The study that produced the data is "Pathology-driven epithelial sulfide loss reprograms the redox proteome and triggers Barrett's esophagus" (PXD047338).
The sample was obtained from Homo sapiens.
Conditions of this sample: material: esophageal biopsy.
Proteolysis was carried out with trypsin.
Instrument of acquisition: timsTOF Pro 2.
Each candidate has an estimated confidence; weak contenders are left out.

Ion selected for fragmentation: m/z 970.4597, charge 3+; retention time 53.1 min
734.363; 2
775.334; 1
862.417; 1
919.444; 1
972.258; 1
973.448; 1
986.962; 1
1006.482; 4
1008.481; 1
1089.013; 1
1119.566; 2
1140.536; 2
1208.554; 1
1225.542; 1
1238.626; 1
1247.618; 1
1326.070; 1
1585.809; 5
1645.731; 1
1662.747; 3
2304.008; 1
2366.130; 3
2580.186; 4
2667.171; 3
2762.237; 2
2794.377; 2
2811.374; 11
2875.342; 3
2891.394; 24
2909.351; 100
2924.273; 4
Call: QAESQSQERIS[Phospho]PQIQLSGQTEQTQK
Confidence: leaning
Could also be: QAESQS[Phospho]QERISPQIQLSGQTEQTQK (doubtful); QAES[Phospho]QSQERISPQIQLSGQTEQTQK (doubtful)
Source protein: Cornulin (CRNN, Q9UBG3)
Residues: 170-194
Protein's organism: Homo sapiens
Measured neutral mass: 2908.357 Da
Fragment ions (top candidate):
m/z 734.363: y6
m/z 775.334: b13++
m/z 862.417: y7
m/z 919.444: y8
m/z 986.962: b17-H2O++
m/z 1006.482: y9
m/z 1119.566: y10
m/z 1140.536: b10-NH3
m/z 1247.618: y11
m/z 1585.809: y14
m/z 1645.731: b14-NH3
m/z 1662.747: b14
m/z 2366.130: y20
m/z 2909.351: prec